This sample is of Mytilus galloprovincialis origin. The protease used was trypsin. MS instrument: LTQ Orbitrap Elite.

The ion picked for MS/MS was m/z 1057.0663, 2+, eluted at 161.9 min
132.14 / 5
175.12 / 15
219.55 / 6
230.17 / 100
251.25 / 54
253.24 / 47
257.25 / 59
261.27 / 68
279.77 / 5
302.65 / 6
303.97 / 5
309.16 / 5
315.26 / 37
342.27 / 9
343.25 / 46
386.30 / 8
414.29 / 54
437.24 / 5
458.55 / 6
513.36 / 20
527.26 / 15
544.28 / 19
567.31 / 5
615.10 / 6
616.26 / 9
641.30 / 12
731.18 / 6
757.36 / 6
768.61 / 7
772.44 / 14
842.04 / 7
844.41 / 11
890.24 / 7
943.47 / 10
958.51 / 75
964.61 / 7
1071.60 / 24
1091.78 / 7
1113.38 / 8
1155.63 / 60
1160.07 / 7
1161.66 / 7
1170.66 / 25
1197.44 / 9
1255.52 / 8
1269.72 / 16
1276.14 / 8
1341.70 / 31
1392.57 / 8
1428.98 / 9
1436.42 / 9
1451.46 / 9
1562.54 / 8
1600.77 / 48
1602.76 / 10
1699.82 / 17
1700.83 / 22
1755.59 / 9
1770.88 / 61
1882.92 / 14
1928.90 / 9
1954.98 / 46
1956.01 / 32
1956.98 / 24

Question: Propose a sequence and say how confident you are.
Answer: {"(tmt)-IAVGSDADIVVWNPNASR": "near certain"}

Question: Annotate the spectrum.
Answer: 175.12 = y1 | 544.28 = y5 | 844.41 = y7 | 943.47 = y8 | 1155.63 = y10 | 1341.70 = y12 | 1600.77 = y15 | 1770.88 = y17 | 343.25 = b1 | 414.29 = b2 | 513.36 = b3 | 772.44 = b6 | 958.51 = b8 | 1071.60 = b9 | 1170.66 = b10 | 1269.72 = b11 | 527.26 = y5-NH3 | 641.30 = y6-NH3 | 315.26 = a1 | 386.30 = a2 | 230.17 = cleaved tag

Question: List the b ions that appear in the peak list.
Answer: b1, b2, b3, b6, b8, b9, b10 and b11.

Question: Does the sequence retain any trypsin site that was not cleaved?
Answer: Count: 0.